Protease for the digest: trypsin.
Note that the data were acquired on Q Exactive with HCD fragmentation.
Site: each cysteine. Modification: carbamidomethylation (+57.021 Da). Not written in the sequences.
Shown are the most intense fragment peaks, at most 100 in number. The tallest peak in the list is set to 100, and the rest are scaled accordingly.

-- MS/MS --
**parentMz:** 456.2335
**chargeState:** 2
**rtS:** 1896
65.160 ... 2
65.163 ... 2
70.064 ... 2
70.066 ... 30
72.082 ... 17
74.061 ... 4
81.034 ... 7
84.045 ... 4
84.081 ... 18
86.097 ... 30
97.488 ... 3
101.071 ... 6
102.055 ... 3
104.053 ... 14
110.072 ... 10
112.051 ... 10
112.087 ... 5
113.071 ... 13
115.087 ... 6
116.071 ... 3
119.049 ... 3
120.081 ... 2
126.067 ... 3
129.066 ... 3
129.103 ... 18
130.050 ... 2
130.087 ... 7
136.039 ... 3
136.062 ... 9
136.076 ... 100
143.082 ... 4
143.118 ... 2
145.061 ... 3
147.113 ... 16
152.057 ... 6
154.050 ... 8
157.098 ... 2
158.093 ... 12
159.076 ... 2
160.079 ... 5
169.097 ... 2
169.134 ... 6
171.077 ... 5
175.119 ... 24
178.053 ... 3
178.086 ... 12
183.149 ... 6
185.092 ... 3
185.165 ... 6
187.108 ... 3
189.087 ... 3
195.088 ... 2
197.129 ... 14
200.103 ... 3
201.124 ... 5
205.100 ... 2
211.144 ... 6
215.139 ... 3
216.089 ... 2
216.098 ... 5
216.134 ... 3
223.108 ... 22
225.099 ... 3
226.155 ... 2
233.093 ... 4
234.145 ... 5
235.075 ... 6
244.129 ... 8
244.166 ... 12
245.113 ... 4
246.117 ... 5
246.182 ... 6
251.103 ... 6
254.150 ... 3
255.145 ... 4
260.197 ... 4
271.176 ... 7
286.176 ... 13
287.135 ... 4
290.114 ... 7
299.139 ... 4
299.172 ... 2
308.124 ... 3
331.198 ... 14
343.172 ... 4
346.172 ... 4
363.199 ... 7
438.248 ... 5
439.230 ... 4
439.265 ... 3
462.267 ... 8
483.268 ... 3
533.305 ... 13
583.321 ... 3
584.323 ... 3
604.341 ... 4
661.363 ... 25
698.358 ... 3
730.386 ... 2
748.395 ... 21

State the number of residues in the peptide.
Residues: 9.

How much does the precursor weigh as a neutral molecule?
Applying (m/z − 1.00728) × 2 yields 910.452 Da.

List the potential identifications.
YSGAAVSTR
Probability correct: 99%

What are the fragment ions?
Imm-V = 72.082, Imm-T = 74.061, Imm-R-NH3 = 112.087, Imm-Y = 136.076, y1-NH3 = 158.093, y1 = 175.119, int. GAA = 200.103, int. SGA = 216.098, a2 = 223.108, b2-H2O = 233.093, b2 = 251.103, int. SGAA = 287.135, b3-H2O = 290.114, int. GAAV = 299.172, b3 = 308.124, y3-NH3 = 346.172, y3 = 363.199, y4 = 462.267, y5 = 533.305, y6 = 604.341, y7 = 661.363, y8-H2O = 730.386, y8 = 748.395